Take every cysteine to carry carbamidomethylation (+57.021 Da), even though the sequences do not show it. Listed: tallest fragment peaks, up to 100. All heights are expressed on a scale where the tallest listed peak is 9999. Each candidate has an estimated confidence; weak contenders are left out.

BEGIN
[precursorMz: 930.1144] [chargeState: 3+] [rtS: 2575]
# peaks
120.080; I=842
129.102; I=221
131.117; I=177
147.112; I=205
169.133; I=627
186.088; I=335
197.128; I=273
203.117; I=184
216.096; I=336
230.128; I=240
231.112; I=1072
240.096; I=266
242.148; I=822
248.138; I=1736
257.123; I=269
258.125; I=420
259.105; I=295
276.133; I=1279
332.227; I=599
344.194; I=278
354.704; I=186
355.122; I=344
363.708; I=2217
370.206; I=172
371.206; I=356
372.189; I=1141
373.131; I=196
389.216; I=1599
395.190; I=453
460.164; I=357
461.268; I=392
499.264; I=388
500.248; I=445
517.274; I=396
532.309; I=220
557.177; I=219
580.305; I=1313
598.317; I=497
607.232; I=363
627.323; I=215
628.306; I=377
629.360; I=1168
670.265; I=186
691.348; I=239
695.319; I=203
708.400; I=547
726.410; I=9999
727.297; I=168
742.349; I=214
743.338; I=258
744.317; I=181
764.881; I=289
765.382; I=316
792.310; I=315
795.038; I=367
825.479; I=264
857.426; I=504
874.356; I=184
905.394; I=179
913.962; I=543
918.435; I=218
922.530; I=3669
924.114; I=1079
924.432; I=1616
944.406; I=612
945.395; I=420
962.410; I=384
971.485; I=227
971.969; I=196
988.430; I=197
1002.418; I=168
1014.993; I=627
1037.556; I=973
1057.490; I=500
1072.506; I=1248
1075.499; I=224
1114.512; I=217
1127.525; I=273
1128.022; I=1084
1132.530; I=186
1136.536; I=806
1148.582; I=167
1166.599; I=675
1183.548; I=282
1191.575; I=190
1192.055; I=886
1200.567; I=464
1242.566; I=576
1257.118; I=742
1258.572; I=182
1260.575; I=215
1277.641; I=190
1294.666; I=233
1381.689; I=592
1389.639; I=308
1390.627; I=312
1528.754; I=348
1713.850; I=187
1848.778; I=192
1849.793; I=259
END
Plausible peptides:
- QFLQQDSDLGQFSQEDPVPPAEGKK - 99%
Monoisotopic mass: 2787.3352 Da | Precursor error: -4.9 ppm | Share of listed intensity explained: 88% | Bond coverage: 22 of 24 | Protein: Protein TESPA1 (TESPA1, A2RU30) | Organism: Homo sapiens | Observed mass: 2787.321 Da
Ions assigned:
120.080: immonium F
129.102: y1-H2O
147.112: y1
169.133: int(PV-CO)
186.088: int(GQ)
197.128: int(PV)
216.096: int(SQ)
242.148: int(LQ)
248.138: a2
257.123: int(QQ)
258.125: b2-H2O
259.105: b2-NH3
276.133: b2
332.227: y3
354.704: y7-H2O(2+)
355.122: int(QED-H2O)
363.708: y7(2+)
370.206: int(LQQ)
371.206: b3-H2O
372.189: b3-NH3
373.131: int(QED)
389.216: b3
395.190: int(PPAE)
460.164: int(SQED)
461.268: y4
499.264: b4-H2O
500.248: b4-NH3
517.274: b4
532.309: y5
580.305: int(PPAEGK)
627.323: b5-H2O
628.306: b5-NH3
629.360: y6
691.348: y13(2+)
708.400: y7-H2O
726.410: y7
742.349: b6-H2O
743.338: b6-NH3
764.881: y14(2+)
765.382: y14(2+) M+1
825.479: y8
857.426: y16(2+)
913.962: y17(2+)
922.530: y9
924.114: precursor-H2O(3+)
924.432: precursor-NH3(3+)
944.406: b8-H2O
945.395: b8-NH3
962.410: b8
971.485: y18(2+)
1014.993: y19(2+)
1037.556: y10
1057.490: b9-H2O
1072.506: y20(2+)
1075.499: b9
1114.512: b10-H2O
1127.525: y21-H2O(2+)
1128.022: y21-NH3(2+)
1132.530: b10
1136.536: y21(2+)
1148.582: y11-H2O
1166.599: y11
1192.055: y22-NH3(2+)
1200.567: y22(2+)
1242.566: b11-H2O
1260.575: b11
1277.641: y12-NH3
1294.666: y12
1381.689: y13
1389.639: b12-H2O
1390.627: b12-NH3
1528.754: y14
1713.850: y16
1848.778: b16-H2O
1849.793: b16-NH3

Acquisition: The biological material was derived from Homo sapiens. enzyme=trypsin. Note that fragmentation was by HCD.